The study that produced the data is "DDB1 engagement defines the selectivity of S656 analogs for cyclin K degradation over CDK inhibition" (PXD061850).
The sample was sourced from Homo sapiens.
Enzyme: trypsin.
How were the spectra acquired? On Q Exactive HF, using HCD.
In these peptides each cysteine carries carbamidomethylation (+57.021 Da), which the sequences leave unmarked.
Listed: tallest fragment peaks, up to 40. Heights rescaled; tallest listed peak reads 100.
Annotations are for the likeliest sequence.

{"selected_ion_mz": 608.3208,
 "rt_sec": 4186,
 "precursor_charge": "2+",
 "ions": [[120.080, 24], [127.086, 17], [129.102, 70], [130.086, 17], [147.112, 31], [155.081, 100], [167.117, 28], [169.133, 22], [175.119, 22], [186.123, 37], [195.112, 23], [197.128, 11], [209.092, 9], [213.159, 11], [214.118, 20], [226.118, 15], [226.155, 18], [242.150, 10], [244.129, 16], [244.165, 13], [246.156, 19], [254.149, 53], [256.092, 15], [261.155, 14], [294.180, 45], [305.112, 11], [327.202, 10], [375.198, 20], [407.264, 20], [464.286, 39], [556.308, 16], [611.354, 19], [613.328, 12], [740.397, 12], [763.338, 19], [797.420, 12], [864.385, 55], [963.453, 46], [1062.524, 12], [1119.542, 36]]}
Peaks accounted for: y1-H2O (129.10); b3 (294.18); b5 (464.29); y1 (147.11); a2 (167.12); Imm-F (120.08); b2 (195.11); b4 (407.26); b6 (611.35); y1-NH3 (130.09); y2-NH3 (244.13); y2 (261.16); b7 (740.40); b8 (797.42)
Hits:
1. (+26)-PAVLGFEGSANK (fairly high, 90%)
Mods: an acetaldehyde adduct on the N-terminus; Theoretical neutral mass: 1214.6295 Da; Share of listed intensity explained: 37%; Bonds covered: 9 of 11; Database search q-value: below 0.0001; Taxon: Homo sapiens; Residues whose order the peaks leave open: P1-A2, S9-A10